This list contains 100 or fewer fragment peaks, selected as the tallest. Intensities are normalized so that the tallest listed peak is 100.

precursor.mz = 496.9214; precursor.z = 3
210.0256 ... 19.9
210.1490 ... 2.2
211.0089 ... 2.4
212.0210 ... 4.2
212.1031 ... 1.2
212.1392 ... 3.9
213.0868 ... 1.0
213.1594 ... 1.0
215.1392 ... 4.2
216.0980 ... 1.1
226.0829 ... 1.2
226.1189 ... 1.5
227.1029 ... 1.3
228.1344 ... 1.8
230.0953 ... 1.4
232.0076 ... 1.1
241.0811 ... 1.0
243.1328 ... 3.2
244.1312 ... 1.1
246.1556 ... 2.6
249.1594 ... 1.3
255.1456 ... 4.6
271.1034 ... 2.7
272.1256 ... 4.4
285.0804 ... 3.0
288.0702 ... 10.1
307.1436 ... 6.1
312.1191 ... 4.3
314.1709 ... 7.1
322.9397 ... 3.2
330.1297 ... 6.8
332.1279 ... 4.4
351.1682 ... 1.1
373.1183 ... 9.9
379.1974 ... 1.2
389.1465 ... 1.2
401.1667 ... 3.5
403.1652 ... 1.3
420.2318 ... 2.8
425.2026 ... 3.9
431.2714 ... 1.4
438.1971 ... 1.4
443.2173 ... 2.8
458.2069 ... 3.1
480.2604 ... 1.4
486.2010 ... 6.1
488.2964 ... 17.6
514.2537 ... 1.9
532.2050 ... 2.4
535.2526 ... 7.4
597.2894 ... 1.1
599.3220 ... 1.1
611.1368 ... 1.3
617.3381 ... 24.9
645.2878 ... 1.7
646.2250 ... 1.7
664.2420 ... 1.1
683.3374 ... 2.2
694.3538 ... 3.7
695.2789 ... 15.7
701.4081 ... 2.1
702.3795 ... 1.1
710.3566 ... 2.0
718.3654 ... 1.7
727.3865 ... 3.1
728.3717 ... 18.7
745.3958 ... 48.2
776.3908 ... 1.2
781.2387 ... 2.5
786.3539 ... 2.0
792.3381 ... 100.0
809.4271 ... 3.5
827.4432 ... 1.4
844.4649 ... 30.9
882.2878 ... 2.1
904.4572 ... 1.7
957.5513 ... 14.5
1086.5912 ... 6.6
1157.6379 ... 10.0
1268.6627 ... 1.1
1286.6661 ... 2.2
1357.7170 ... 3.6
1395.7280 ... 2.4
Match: MAEAELVQEGK[Carbamidomethyl]AR
Certainty: 0.90
PTMs: carbamidomethylation on K11
Chemical formula: C61H105N19O22S
Error: +1.4 ppm
Share of listed intensity explained: 45%
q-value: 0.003
Taxon: Homo sapiens
Observed mass: 1487.742 Da
Residues the ladder does not order: A12-R13
Peak labels:
y2: 246.1556
y3: 431.2714
y4: 488.2964
y5: 617.3381
y6: 745.3958
y7: 844.4649
y8: 957.5513
y9: 1086.5912
y10: 1157.6379
y11: 1286.6661
y12: 1357.7170
b3: 332.1279
b4: 403.1652
b5: 532.2050
b6: 645.2878
y5-H2O: 599.3220
y6-H2O: 727.3865
y6-NH3: 728.3717
y7-NH3: 827.4432
y11-H2O: 1268.6627
internal-AEA: 272.1256
internal-EAE-H2O: 312.1191
internal-AEL: 314.1709
internal-EAE: 330.1297
internal-AEAE: 401.1667
internal-EAEL: 443.2173

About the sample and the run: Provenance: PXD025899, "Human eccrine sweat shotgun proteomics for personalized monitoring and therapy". This sample is of Homo sapiens origin. Conditions of this sample: material: eccrine sweat; clinical group: healthy. Peptides were generated by digestion with trypsin. Data acquired on Q Exactive Plus. Fragment m/z values are singly charged equivalents where a charge could be assigned, and as recorded otherwise.